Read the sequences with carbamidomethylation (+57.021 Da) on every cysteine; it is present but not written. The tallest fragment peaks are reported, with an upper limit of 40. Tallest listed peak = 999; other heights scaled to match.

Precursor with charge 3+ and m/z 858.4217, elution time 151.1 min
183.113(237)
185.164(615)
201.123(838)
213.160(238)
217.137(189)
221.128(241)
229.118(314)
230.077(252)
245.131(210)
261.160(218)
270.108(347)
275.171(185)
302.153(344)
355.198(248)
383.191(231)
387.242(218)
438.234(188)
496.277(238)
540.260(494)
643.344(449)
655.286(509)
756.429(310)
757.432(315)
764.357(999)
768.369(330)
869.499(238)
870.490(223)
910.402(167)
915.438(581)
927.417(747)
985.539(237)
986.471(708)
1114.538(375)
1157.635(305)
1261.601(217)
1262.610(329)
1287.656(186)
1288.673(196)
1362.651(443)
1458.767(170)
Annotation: 540.260 = y4, 655.286 = y5 +D, 768.369 = y6 +I, 915.438 = y7 +F, 986.471 = y8 +A, 1114.538 = y9 +Q, 1261.601 = y10 +F, 1362.651 = y11 +T, 245.131 = b2 +IM, 302.153 = b3 +G, 217.137 = a2, 1262.610 = y10 iso1
Call: IMGIVDPNGSGAVTFQAFIDFMSR 0.90
Modifications: none; Error: -0.8 ppm; Matched intensity: 34%; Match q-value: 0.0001; Observed mass: 2572.243 Da

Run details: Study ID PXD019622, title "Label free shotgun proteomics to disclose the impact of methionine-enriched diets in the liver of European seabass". The sample derives from Dicentrarchus labrax. Recorded for this sample: material: liver; time: 85 days of feeding. The proteins were cleaved with trypsin. Instrument of acquisition: Q Exactive.